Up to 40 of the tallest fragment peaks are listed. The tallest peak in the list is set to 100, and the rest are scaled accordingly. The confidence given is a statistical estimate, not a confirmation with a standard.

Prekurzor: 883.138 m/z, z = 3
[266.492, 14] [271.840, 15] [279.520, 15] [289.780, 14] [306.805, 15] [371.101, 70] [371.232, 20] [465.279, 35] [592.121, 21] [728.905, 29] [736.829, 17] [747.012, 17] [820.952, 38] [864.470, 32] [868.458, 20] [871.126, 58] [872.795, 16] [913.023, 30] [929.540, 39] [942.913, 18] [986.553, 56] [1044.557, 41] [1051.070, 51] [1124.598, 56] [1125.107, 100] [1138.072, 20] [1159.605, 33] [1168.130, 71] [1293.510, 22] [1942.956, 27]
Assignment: GPGTSFEFALAIVEALN(deam)GKEVAAQVK, fairly confident, 90%
Molecular formula: C120H191N29O38; Intensity explained: 57%; Backbone bonds with an ion: 9 of 25; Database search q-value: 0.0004; Protein match: Parkinson disease protein 7 (PARK7, Q99497); Organism: Homo sapiens; Residues whose order the peaks leave open: G1-T4, A9-L10, A11-I12, V13-L16, G18-K26
Peaks accounted for: 465.279 is y9 2+, 728.905 is y14 2+, 820.952 is y16 2+, 913.023 is y18 2+, 929.540 is y9, 986.553 is y19 2+, 1044.557 is y10, 1051.070 is y20 2+, 1124.598 is y21 2+, 1125.107 is y21 2+ 13C, 1159.605 is y22-NH3 2+, 1168.130 is y22 2+

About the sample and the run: The biological source of the sample is Homo sapiens. Sample details: material: cerebral cortex; time: adult. Protease for the digest: trypsin. Acquisition details: instrument LTQ Orbitrap Velos, fragmentation CID.